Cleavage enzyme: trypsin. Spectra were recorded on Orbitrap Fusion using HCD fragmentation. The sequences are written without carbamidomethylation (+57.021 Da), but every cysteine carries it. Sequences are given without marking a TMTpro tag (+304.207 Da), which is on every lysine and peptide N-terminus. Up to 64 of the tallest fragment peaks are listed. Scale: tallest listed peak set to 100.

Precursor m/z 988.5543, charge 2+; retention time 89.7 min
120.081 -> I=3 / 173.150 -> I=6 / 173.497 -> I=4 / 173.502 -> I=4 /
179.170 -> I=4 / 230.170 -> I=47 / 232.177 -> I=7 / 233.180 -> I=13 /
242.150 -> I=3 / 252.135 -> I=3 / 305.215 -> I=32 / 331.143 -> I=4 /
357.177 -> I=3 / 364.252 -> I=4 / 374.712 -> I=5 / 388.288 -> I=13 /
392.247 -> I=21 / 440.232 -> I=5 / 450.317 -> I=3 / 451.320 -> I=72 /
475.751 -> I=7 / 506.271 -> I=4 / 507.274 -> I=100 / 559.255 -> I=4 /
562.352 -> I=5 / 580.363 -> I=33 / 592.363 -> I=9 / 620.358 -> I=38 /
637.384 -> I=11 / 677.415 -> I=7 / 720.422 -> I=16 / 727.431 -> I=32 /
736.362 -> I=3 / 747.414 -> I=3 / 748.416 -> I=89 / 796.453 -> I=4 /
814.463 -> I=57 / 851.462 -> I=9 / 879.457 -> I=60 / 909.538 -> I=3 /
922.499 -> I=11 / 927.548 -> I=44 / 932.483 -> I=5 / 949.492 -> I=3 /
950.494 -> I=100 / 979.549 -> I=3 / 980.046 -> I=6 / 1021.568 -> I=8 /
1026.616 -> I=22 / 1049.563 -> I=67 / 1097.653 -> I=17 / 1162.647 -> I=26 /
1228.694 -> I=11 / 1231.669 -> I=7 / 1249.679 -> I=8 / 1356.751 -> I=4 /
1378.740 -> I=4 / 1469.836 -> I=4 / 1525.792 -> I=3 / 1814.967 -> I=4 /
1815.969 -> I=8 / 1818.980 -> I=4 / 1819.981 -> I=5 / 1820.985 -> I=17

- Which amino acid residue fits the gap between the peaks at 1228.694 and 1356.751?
  The match is glutamine (Q): gap 128.057, residue mass 128.059.

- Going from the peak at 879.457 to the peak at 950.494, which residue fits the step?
  Peak-to-peak difference 71.037; matches alanine (A), residue mass 71.037.

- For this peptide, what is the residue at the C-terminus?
  Lysine, K.

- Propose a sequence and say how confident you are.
  SDLQMAVLSFEK, near certain

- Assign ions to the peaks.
  950.494 → b6
507.274 → b2
748.416 → b4
451.320 → y1
1049.563 → b7
879.457 → b5
814.463 → y4
927.548 → y5
620.358 → b3
580.363 → y2
727.431 → y3
305.215 → whole tag
1162.647 → b8
1026.616 → y6
392.247 → b1
1097.653 → y7
720.422 → a4
1228.694 → y8
922.499 → a6
851.462 → a5
592.363 → a3
1021.568 → a7
1249.679 → b9
1231.669 → b9-H2O
980.046 → p-NH3++
562.352 → y2-H2O
932.483 → b6-H2O
1469.836 → y10
1356.751 → y9
796.453 → y4-H2O
364.252 → a1
1378.740 → b10-H2O
331.143 → internal-QMA
909.538 → y5-H2O
120.081 → immonium F
1525.792 → b11
242.150 → internal-LQ
979.549 → p-H2O++
357.177 → internal-DLQ

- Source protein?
  Ubiquitin-like modifier activating enzyme 6 (Uba6, A0ABK0LTY5), residues 1104 to 1115.

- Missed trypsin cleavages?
  Missed cleavages: none.

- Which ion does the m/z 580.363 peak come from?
  The m/z 580.363 peak is y2, meaning the last 2 residues (EK), charge 1+.